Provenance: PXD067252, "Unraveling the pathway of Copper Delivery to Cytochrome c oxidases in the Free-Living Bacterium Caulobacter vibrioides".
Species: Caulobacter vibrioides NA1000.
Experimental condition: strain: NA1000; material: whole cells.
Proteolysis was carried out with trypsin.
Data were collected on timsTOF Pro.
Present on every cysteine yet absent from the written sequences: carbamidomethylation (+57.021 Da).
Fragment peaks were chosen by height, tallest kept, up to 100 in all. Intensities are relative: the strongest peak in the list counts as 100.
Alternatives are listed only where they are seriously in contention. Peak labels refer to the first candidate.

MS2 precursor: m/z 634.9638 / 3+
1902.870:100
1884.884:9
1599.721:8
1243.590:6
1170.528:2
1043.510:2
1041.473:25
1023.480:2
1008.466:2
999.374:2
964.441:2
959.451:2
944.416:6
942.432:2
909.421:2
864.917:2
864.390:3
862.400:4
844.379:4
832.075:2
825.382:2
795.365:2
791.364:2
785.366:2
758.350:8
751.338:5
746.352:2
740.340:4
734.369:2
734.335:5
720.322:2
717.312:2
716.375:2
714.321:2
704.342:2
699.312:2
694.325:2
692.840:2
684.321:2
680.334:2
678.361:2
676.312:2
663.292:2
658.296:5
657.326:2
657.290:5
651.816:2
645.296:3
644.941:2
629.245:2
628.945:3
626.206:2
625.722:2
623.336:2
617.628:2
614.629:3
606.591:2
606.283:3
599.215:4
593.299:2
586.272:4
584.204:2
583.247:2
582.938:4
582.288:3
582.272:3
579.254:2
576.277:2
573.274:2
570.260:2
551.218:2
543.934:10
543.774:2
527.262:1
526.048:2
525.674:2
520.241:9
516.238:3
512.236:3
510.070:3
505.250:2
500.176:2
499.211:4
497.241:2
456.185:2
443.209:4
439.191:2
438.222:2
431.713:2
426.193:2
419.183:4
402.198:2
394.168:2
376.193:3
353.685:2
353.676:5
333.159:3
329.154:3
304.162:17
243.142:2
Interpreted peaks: 304.162 [y2]; 419.183 [y3]; 520.241 [y4]; 657.290 [y5]; 329.154 [y5 2+]; 758.350 [y6]; 944.416 [y7]; 1041.473 [y8]; 694.325 [y11 2+]; 751.338 [y12 2+]; 582.272 [y14 3+]; 402.198 [b4]; 516.238 [b5]; 734.335 [b7]; 862.400 [b8]; 431.713 [b8 2+]; 959.451 [b9]; 573.274 [b10 2+]; 1599.721 [b14]; 740.340 [y6-H2O]; 1023.480 [y8-H2O]; 512.236 [y8-H2O 2+]; 864.390 [y14-NH3 2+]; 499.211 [b5-NH3]; 645.296 [b6-H2O]; 717.312 [b7-NH3]; 844.379 [b8-H2O]; 942.432 [b9-NH3]; 791.364 [b14-H2O 2+]; 1902.870 [prec]
Candidate: SADKNFAQPWTHTDER - 0.99
Calculated monoisotopic mass: 1901.8656 Da
Precursor mass error: +2.1 ppm
Explained intensity: 58%
Neutral mass: 1901.870 Da
Specificity: one end was not made by the enzyme